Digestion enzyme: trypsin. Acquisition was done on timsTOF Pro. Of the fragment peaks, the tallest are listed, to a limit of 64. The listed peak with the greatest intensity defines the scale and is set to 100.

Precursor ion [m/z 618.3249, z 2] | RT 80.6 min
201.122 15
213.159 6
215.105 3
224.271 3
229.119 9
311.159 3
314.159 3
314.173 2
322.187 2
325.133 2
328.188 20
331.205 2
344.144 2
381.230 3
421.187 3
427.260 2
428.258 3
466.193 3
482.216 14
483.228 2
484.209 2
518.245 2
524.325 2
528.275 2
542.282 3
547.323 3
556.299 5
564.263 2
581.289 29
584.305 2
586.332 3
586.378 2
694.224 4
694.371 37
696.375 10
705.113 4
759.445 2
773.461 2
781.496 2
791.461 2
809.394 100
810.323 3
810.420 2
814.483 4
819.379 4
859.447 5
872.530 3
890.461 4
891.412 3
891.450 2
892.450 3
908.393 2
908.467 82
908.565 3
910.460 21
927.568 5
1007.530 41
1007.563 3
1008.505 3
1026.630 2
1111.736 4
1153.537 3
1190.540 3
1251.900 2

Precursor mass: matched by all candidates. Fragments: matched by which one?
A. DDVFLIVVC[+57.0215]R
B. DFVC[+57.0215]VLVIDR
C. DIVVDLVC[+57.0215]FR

C
The counts of b and y ions that match are 1 for A, 0 for B and 11 for C.

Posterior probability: 0.99
Assigned peaks: y6+ (809.394) | y7+ (908.467) | y8+ (1007.530) | y5+ (694.371) | y4+ (581.289) | b3+ (328.188) | a2+ (201.122) | y3+ (482.216) | b2+ (229.119) | internal-IV (213.159) | y7-H2O+ (890.461) | internal-VD (215.105) | b5+ (542.282) | y4-NH3+ (564.263) | y2+ (322.187) | b4+ (427.260) | y7-NH3+ (891.450) | internal-VVD (314.173)